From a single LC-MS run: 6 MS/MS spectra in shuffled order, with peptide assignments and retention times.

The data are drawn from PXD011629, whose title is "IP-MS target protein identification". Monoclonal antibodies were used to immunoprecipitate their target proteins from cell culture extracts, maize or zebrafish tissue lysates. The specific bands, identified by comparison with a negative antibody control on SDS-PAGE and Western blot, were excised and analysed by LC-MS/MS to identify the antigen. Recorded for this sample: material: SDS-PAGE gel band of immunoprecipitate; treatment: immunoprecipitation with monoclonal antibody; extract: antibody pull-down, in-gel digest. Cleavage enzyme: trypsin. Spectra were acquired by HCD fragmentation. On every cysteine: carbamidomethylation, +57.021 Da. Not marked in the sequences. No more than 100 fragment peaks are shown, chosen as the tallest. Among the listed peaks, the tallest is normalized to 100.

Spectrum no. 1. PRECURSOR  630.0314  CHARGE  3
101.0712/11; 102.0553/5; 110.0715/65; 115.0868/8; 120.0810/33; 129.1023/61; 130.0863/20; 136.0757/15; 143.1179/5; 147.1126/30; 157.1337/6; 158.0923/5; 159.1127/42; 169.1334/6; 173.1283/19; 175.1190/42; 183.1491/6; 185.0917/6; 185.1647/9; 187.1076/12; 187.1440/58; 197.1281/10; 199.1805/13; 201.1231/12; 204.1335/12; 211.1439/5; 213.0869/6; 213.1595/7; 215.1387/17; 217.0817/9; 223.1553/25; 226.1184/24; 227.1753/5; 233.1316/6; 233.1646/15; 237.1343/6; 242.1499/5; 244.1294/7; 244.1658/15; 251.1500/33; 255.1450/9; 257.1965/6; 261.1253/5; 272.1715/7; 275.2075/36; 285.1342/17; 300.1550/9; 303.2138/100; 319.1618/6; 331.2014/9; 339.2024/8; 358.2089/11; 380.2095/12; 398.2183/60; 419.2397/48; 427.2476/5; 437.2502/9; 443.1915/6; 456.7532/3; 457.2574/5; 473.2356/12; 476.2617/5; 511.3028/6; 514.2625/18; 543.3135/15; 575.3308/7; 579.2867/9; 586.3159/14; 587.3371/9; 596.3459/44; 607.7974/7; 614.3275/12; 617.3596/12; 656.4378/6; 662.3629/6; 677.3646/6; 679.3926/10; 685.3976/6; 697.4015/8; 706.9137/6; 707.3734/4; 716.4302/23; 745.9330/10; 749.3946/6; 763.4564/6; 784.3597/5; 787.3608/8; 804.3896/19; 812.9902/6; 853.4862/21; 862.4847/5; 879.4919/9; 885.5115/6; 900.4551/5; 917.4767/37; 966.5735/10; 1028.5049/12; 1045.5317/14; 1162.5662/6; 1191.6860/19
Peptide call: IFHLSVPQIHVNLDKK (confidence 0.99)
Peak annotations:
m/z 101.0712: imm Q
m/z 110.0715: imm H
m/z 120.0810: imm F
m/z 129.1023: y1-H2O
m/z 130.0863: y1-NH3
m/z 147.1126: y1
m/z 187.1076: y3-NH3++
m/z 233.1646: a2
m/z 257.1965: y2-H2O
m/z 275.2075: y2
m/z 339.2024: PQI internal
m/z 380.2095: b3-H2O
m/z 398.2183: b3
m/z 427.2476: y7++
m/z 437.2502: HLSV internal
m/z 476.2617: PQIH internal
m/z 511.3028: b4
m/z 543.3135: y14+++
m/z 575.3308: PQIHV internal
m/z 587.3371: y10-H2O++
m/z 596.3459: y10++
m/z 617.3596: y5
m/z 679.3926: b6-H2O
m/z 697.4015: b6
m/z 716.4302: y6
m/z 745.9330: y13++
m/z 853.4862: y7
m/z 862.4847: b15-H2O++
m/z 879.4919: y15-NH3++
m/z 966.5735: y8
m/z 1191.6860: y10
Retention time: 46.5 min

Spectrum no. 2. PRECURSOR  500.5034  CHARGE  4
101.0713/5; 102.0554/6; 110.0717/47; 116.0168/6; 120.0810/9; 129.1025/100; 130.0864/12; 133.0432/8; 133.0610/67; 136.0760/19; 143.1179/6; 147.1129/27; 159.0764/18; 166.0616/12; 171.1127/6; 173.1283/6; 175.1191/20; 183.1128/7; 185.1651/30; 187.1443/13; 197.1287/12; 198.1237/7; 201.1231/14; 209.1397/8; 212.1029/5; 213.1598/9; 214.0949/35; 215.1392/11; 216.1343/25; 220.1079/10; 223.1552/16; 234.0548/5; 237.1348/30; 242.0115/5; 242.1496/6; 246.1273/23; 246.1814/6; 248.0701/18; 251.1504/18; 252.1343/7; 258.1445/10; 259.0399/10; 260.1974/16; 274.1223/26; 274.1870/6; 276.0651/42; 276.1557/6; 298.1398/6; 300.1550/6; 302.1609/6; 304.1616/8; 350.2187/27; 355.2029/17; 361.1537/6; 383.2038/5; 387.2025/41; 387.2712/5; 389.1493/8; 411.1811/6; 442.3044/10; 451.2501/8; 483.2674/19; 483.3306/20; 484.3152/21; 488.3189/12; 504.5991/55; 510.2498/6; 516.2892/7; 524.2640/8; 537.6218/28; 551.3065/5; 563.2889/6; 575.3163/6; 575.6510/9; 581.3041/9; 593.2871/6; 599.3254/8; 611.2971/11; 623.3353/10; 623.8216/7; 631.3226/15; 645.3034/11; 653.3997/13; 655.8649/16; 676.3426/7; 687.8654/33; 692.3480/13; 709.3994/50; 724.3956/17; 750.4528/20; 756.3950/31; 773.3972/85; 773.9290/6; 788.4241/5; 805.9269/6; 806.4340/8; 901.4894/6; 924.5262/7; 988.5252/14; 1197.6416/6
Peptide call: DCIVHLCISKPERPM(+15.99)K (confidence 0.99)
Peak annotations:
m/z 102.0554: imm E
m/z 110.0717: imm H
m/z 129.1025: y1-H2O
m/z 130.0864: y1-NH3
m/z 133.0432: imm C(cam)
m/z 147.1129: y1
m/z 248.0701: a2
m/z 276.0651: b2
m/z 350.2187: IVH internal
m/z 355.2029: y6-CH4SO++
m/z 361.1537: a3
m/z 383.2038: PER internal
m/z 387.2025: y6++
m/z 389.1493: b3
m/z 411.1811: HLC internal
m/z 451.2501: y7++
m/z 504.5991: y12+++
m/z 510.2498: CIVH internal
m/z 524.2640: HLCI internal
m/z 537.6218: y13+++
m/z 551.3065: y9++
m/z 575.3163: y14+++
m/z 575.6510: y14+++ iso1
m/z 599.3254: y10-CH4SO++
m/z 631.3226: y10++
m/z 655.8649: y11-CH4SO++
m/z 676.3426: y5
m/z 687.8654: y11++
m/z 709.3994: y6-CH4SO
m/z 724.3956: y12-CH4SO++
m/z 756.3950: y12++
m/z 773.3972: y6
m/z 773.9290: y13-CH4SO++
m/z 805.9269: y13++
m/z 806.4340: y13++ iso1
m/z 901.4894: y7
m/z 924.5262: y8-CH4SO
m/z 988.5252: y8
m/z 1197.6416: y10-CH4SO
Retention time: 33.1 min

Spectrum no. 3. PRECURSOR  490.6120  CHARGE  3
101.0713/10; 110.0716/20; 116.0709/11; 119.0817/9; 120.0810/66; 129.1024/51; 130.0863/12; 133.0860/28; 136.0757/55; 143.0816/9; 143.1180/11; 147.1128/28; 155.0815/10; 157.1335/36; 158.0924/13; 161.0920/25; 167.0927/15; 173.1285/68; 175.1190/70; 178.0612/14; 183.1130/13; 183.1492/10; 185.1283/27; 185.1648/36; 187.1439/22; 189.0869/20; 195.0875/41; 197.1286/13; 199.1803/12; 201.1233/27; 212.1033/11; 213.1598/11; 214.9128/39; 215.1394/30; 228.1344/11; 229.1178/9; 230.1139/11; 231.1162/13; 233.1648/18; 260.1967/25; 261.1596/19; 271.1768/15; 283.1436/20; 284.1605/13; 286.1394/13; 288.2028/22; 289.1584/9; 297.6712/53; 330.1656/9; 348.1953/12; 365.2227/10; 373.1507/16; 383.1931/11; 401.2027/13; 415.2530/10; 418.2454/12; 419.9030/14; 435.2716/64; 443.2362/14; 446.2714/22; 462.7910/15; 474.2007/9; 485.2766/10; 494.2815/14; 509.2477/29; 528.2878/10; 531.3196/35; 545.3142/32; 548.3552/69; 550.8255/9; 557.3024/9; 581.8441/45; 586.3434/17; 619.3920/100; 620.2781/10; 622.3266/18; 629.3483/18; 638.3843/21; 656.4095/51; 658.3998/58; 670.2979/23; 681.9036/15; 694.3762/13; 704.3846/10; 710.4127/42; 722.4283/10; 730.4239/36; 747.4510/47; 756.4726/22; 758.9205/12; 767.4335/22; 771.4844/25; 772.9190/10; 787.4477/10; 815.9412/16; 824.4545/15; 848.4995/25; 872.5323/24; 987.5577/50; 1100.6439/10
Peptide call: GHKDAITQALFLR (confidence 0.99)
Peak annotations:
m/z 101.0713: imm Q
m/z 110.0716: imm H
m/z 120.0810: imm F
m/z 158.0924: y1-NH3
m/z 167.0927: a2
m/z 175.1190: y1
m/z 195.0875: b2
m/z 271.1768: y2-NH3
m/z 288.2028: y2
m/z 401.2027: DAIT internal
m/z 418.2454: y3-NH3
m/z 435.2716: y3
m/z 509.2477: b5
m/z 548.3552: y4
m/z 619.3920: y5
m/z 622.3266: b6
m/z 730.4239: y6-NH3
m/z 747.4510: y6
m/z 848.4995: y7
Retention time: 42.1 min

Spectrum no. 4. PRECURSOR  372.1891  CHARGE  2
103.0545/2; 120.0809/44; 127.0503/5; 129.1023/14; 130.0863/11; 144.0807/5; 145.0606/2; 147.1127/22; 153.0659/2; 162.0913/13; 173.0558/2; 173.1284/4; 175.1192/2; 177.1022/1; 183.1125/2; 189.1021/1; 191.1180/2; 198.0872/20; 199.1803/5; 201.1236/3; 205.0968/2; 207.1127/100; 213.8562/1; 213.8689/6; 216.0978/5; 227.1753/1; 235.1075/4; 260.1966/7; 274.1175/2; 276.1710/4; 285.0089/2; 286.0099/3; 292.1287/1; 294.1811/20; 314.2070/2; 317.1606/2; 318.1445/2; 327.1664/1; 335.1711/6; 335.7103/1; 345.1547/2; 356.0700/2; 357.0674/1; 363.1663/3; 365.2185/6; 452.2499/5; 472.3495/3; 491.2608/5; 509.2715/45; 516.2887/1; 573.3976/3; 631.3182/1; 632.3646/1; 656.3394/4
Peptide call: SFGSAFK (confidence 0.99)
Peak annotations:
m/z 120.0809: imm F
m/z 127.0503: GS-H2O internal
m/z 129.1023: y1-H2O
m/z 130.0863: y1-NH3
m/z 145.0606: GS internal
m/z 147.1127: y1
m/z 177.1022: FG-CO internal
m/z 198.0872: GSA-H2O internal
m/z 205.0968: FG internal
m/z 207.1127: a2
m/z 216.0978: GSA internal
m/z 235.1075: b2
m/z 274.1175: b3-H2O
m/z 276.1710: y2-H2O
m/z 292.1287: b3
m/z 294.1811: y2
m/z 363.1663: FGSA internal
m/z 365.2185: y3
m/z 452.2499: y4
m/z 491.2608: y5-H2O
m/z 509.2715: y5
m/z 656.3394: y6
Retention time: 31.4 min

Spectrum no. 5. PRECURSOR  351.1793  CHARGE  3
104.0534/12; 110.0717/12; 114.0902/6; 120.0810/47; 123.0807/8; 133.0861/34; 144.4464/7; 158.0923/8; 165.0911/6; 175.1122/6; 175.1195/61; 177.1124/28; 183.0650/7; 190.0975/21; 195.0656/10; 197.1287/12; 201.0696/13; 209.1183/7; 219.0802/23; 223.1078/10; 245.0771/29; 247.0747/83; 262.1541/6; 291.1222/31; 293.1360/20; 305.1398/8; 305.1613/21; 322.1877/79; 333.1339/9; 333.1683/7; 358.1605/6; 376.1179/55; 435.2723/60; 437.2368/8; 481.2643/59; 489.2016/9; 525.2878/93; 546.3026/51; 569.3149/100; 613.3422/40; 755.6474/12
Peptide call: MDELQLFR (confidence 0.99)
Peak annotations:
m/z 104.0534: imm M
m/z 120.0810: imm F
m/z 158.0923: y1-NH3
m/z 175.1195: y1
m/z 219.0802: a2
m/z 245.0771: DE internal
m/z 247.0747: b2
m/z 305.1613: y2-NH3
m/z 322.1877: y2
m/z 358.1605: DEL internal
m/z 376.1179: b3
m/z 435.2723: y3
m/z 489.2016: b4
m/z 546.3026: y4-NH3
Retention time: 48.9 min

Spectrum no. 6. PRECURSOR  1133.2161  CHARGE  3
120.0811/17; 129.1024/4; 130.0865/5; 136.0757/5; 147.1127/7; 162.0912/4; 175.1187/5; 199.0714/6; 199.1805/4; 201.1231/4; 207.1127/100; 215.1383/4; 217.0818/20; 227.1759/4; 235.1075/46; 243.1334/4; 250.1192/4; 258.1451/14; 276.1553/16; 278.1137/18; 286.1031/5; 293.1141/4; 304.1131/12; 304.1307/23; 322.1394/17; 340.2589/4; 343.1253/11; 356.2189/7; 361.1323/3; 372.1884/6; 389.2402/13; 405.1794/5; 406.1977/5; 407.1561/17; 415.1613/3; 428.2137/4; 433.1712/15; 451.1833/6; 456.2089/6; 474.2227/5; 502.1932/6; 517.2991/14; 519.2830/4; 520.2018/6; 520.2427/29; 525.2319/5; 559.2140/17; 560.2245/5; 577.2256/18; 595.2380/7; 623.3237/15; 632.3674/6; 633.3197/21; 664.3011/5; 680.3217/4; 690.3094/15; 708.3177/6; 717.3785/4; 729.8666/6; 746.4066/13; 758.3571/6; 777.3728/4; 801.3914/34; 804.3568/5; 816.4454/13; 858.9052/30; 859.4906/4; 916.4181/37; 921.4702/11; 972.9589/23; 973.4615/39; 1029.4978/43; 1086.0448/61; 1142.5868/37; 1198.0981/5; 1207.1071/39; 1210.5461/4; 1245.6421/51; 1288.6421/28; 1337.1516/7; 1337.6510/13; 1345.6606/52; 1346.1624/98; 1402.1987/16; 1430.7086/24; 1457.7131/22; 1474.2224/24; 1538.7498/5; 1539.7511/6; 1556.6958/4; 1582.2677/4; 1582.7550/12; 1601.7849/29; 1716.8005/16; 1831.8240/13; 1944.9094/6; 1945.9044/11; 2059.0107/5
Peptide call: SFSESGINYEIIIIDDGSPDGTRDVAEQLEK (confidence 0.99)
Peak annotations:
m/z 120.0811: imm F
m/z 129.1024: y1-H2O
m/z 130.0865: y1-NH3
m/z 136.0757: imm Y
m/z 147.1127: y1
m/z 199.0714: SE-H2O internal
m/z 199.1805: II-CO internal
m/z 207.1127: a2
m/z 215.1383: EI-CO internal
m/z 217.0818: SE internal
m/z 227.1759: II internal
m/z 235.1075: b2
m/z 243.1334: EI internal
m/z 250.1192: NY-CO internal
m/z 258.1451: y2-H2O
m/z 276.1553: y2
m/z 278.1137: NY internal
m/z 286.1031: SES-H2O internal
m/z 293.1141: YE internal
m/z 304.1131: SES internal
m/z 304.1307: b3-H2O
m/z 322.1394: b3
m/z 340.2589: III internal
m/z 356.2189: EII internal
m/z 361.1323: SESG internal
m/z 372.1884: SGIN internal
m/z 389.2402: y3
m/z 406.1977: YEI internal
m/z 407.1561: NYE internal
m/z 428.2137: VAEQ internal
m/z 433.1712: b4-H2O
m/z 451.1833: b4
m/z 517.2991: y4
m/z 519.2830: YEII internal
m/z 520.2018: b5-H2O
m/z 520.2427: INYE internal
m/z 577.2256: b6-H2O
m/z 595.2380: b6
m/z 623.3237: y11++
m/z 680.3217: a7
m/z 690.3094: b7-H2O
m/z 708.3177: b7
m/z 717.3785: y6
m/z 801.3914: y15++
m/z 804.3568: b8-H2O
m/z 816.4454: y7
m/z 858.9052: y16++
m/z 916.4181: y17++
m/z 972.9589: y18++
m/z 973.4615: y18++ iso1
m/z 1029.4978: y19++
m/z 1086.0448: y20++
m/z 1142.5868: y21++
m/z 1198.0981: y22-H2O++
m/z 1207.1071: y22++
m/z 1245.6421: y11
m/z 1288.6421: y23++
m/z 1337.1516: y24-NH3++
m/z 1337.6510: y24-NH3++ iso1
m/z 1345.6606: y24++
m/z 1346.1624: y24++ iso1
m/z 1402.1987: y25++
m/z 1430.7086: y26++
m/z 1457.7131: y13
m/z 1474.2224: y27++
m/z 1538.7498: y28++
m/z 1582.2677: y29++
m/z 1601.7849: y15
m/z 1716.8005: y16
m/z 1831.8240: y17
m/z 1944.9094: y18
m/z 1945.9044: y18 iso1
Retention time: 56.3 min